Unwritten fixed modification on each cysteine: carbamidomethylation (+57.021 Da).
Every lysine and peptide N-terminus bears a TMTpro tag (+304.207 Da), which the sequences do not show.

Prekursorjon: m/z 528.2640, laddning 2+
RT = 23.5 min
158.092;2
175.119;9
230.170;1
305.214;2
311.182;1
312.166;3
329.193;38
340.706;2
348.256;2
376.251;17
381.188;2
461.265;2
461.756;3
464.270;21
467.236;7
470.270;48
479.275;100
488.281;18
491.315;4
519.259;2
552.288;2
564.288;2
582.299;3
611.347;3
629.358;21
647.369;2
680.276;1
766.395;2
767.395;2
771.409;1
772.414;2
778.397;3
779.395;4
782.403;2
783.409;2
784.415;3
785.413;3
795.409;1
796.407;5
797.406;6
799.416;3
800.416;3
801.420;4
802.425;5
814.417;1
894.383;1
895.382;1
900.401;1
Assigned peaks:
  479.275 prec-H3PO4 2+
  329.193 y3
  629.358 b4-H3PO4
  376.251 b1
  175.119 y1
  582.299 y6-H3PO4
  312.166 y3-NH3
  519.259 prec-H2O 2+
  348.256 a1
  158.092 y1-NH3
  305.214 whole tag
  311.182 y3-H2O
  680.276 y6
Shortlist:
#1 APSS[+79.9663]PGR, 85%
#2 APS[+79.9663]SPGR, 5%
Modifications: phosphorylation on S4
Elemental formula: C35[13C]7H72N11[15N]2O16P
Theoretical neutral mass: 1054.5133 Da
Error: +0.1 ppm
Cleavages seen: 3 of 6
Taxon: Homo sapiens
Precursor neutral mass: 1054.513 Da
Residues whose order the peaks leave open: P2-S4, P5-G6

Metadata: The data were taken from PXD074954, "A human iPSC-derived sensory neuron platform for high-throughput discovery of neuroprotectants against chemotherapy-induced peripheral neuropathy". The biological material was derived from Homo sapiens. The study builds a human iPSC-derived sensory neuron model of paclitaxel-induced axon degeneration and screens kinase inhibitors for neuroprotection, identifying STE20 kinases (MAP4K4, MINK1, TNIK) as targets. This dataset holds the 24 high-pH reversed-phase fractions of one TMTpro 18plex phosphoproteome multiplex, in which the compared conditions are mixed within each run. Sample details: run type: fraction series; extract: Fe-NTA phosphopeptide enrichment; fraction: 21. Enzyme used for proteolysis: trypsin. The measurements used Orbitrap Ascend as the mass spectrometer and HCD for fragmentation.